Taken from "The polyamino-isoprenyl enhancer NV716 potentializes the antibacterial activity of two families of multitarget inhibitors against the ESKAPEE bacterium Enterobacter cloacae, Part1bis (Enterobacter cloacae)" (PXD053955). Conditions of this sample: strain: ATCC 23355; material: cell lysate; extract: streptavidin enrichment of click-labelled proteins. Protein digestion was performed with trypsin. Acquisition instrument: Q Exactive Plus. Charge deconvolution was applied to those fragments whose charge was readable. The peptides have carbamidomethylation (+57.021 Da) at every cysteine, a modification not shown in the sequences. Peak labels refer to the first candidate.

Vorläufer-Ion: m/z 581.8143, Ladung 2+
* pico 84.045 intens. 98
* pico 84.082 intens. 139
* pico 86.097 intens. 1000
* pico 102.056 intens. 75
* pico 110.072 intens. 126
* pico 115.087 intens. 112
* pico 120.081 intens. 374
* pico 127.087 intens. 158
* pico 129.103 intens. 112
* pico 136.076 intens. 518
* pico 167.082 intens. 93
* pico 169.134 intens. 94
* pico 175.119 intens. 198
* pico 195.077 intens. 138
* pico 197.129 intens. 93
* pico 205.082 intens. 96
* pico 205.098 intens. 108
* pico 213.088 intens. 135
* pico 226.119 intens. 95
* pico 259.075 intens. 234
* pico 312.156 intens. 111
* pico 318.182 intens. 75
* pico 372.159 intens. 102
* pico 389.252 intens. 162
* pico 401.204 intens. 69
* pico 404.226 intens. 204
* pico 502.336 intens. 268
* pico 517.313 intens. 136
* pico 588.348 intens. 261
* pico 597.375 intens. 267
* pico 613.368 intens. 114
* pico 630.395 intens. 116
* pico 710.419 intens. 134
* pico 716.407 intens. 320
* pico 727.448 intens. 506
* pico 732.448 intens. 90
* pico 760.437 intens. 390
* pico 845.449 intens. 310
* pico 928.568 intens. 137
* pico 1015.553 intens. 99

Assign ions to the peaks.
E-H2O immonium = 84.045, L/I immonium = 86.097, E immonium = 102.056, F immonium = 120.081, y1 = 175.119, b2 = 205.098, b3 = 318.182, y3 = 404.226, y4 = 517.313, y5 = 588.348, y6 = 716.407, y7 = 845.449, y9 = 1015.553

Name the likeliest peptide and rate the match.
FGLEQAITQR
Conf.: 99%